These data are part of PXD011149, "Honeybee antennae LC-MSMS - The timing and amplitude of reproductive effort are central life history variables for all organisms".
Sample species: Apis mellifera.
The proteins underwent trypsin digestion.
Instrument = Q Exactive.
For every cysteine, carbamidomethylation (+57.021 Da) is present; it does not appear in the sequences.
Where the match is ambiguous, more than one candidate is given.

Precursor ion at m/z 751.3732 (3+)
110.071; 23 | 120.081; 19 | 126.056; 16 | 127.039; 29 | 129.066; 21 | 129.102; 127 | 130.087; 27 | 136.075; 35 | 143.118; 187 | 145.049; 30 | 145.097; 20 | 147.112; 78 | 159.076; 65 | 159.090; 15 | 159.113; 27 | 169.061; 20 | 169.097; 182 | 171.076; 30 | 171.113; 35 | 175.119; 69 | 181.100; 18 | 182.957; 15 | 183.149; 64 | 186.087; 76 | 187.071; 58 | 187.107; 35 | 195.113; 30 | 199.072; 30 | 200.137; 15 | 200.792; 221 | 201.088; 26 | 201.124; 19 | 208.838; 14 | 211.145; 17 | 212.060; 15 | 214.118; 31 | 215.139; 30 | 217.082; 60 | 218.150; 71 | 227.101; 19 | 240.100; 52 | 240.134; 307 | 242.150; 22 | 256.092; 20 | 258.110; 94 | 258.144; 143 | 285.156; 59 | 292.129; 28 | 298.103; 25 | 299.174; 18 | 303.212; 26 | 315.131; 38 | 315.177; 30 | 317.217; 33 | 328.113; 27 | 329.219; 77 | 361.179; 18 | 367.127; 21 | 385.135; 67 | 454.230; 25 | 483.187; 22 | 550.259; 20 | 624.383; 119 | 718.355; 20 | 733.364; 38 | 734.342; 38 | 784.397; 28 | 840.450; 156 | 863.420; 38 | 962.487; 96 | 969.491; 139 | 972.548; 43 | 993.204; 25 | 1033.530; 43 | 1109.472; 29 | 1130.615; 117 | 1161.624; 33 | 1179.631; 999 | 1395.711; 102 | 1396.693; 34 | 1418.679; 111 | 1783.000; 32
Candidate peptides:
1) VSAVNAEGESEPLETDHGIVAK: 90%
Elemental formula: C95H154N26O37; Calculated monoisotopic mass: 2251.0968 Da; Share of listed intensity explained: 66%; Protein match: non-specific serine/threonine protein kinase (LOC409821, A0A7M7KXL5); Location: 4885-4906; Order not fixed by the main ion series: V1-S2, V4-E9, S10-E11, P12-L13, T15-D16, H17-I19
Fragment assignments: y1 147.11 | y2 218.15 | y3 317.22 | y3++ 159.11 | y6 624.38 | y8 840.45 | y9 969.49 | y11 1179.63 | y13 1395.71 | b2 187.11 | b3 258.14 | y1-H2O 129.10 | y1-NH3 130.09 | y2-H2O 200.14 | y2-NH3 201.12 | y11-H2O 1161.62 | b2-H2O 169.10 | b3-H2O 240.13 | b5-NH3 454.23 | internal AV-CO 143.12 | internal SA 159.08 | internal EG-H2O 169.06 | internal AV 171.11 | internal PL-CO 183.15 | internal NA 186.09 | internal EG 187.07 | internal ES-H2O 199.07 | internal AE 201.09 | internal PL 211.15 | internal VN 214.12 | internal ES 217.08 | internal EP 227.10 | internal AEG 258.11 | internal AVN 285.16 | internal NAE 315.13 | imm H 110.07